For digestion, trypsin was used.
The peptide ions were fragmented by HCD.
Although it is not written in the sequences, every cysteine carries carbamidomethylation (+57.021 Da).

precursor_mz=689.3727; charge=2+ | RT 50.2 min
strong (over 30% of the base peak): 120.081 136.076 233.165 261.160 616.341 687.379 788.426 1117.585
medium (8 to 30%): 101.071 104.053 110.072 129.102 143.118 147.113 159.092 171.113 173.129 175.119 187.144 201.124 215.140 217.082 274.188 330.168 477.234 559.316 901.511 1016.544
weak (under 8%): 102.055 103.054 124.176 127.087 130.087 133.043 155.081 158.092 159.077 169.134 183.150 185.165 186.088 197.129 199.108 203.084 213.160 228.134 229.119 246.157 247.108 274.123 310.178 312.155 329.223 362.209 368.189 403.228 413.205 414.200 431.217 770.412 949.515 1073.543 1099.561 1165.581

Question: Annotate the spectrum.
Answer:
  102.055 imm. E
  120.081 imm. F
  158.092 y1-17
  175.119 y1
  186.088 AGG internal
  187.144 IT-28 internal
  197.129 IT-18 internal
  201.124 DL-28 internal
  215.140 IT internal
  217.082 TD internal
  229.119 DL internal
  233.165 a2
  261.160 b2
  274.188 y2
  312.155 ITD-18 internal
  330.168 ITD internal
  362.209 b3
  403.228 y3
  431.217 TDLT internal
  477.234 b4
  559.316 y5
  616.341 y6
  687.379 y7
  770.412 y8-18
  788.426 y8
  901.511 y9
  1016.544 y10
  1117.585 y11

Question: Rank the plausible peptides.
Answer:
- FITDLTAGGVEVR, probability 99%

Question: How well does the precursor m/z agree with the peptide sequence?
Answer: The calculated m/z is 689.3723, so the error is +0.6 ppm.

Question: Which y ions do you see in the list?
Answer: y1, y2, y3, y5, y6, y7, y8, y9, y10 and y11.